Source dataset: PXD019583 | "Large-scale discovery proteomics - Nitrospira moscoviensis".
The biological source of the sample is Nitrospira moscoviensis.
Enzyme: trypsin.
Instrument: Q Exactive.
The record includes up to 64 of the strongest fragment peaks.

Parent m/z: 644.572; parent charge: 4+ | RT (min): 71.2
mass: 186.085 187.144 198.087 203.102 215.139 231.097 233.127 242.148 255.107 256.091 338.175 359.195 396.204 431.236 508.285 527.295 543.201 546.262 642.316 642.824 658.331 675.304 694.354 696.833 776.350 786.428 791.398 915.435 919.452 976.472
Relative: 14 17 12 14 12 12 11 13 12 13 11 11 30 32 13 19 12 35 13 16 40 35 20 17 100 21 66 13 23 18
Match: RQEIMKEIEGSLGQSLTEDQQR
Probability correct: 90%
Mods: none
Calculated monoisotopic mass: 2574.2708 Da
Intensity explained: 66%
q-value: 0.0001
From protein: DnaK suppressor protein (Modular protein) (dksA, A0A0K2G9N8)
Organism: Nitrospira moscoviensis
Measured neutral mass: 2574.259 Da
Order not shown by the fragments: R1-I4, E7-Q14, S15-L16, Q20-R22
What each peak is: y6 776.350, b14-18^2+ 791.398, b5 658.331, y4 546.262, y5 675.304, y3 431.236, b6 786.428, b4 527.295, y8 976.472, int LT-28 187.144, int TE-28 203.102, int GQ 186.085, b11-18^2+ 642.316, int TE 231.097, int LT 215.139